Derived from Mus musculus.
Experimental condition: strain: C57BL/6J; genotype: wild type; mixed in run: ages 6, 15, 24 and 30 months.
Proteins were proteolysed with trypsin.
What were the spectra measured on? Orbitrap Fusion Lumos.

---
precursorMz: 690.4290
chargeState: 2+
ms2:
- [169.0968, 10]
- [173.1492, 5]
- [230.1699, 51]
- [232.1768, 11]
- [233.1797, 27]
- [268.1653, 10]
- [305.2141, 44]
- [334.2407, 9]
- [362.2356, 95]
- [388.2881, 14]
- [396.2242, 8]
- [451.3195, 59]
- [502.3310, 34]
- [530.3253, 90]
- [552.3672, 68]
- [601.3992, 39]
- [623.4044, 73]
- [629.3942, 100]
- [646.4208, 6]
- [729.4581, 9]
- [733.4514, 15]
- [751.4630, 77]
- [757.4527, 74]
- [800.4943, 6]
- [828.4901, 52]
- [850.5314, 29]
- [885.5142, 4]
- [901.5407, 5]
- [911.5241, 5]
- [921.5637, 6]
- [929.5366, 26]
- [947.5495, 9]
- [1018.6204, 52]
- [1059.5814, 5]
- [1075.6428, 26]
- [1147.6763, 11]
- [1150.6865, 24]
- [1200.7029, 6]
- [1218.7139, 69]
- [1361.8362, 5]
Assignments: y1 +K(+304.21) = 451.3195, y2 +T = 552.3672, y3 +A = 623.4044, y4 +Q = 751.4630, y5 +V = 850.5314, y6 +A = 921.5637, y7 +P = 1018.6204, b1 +(+304.21)-G = 362.2356, b3 +PA = 530.3253, b4 +V = 629.3942, b5 +Q = 757.4527, b6 +A = 828.4901, b7 +T = 929.5366, y4-H2O = 733.4514, b7-H2O = 911.5241, a1 = 334.2407, a3 = 502.3310, a4 = 601.3992, a5 = 729.4581, a6 = 800.4943, a7 = 901.5407, internal-PA = 169.0968, internal-PAV = 268.1653, internal-PAVQ = 396.2242, intact tag = 305.2141
First choice: (+304.21)-GPAVQATK(+304.21) - 0.99
Molecular formula: C49[13C]14H108N12[15N]4O17; Calculated mass: 1378.8429 Da; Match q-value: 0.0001; Organism: Mus musculus; Measured neutral mass: 1378.843 Da; Order not shown by the fragments: none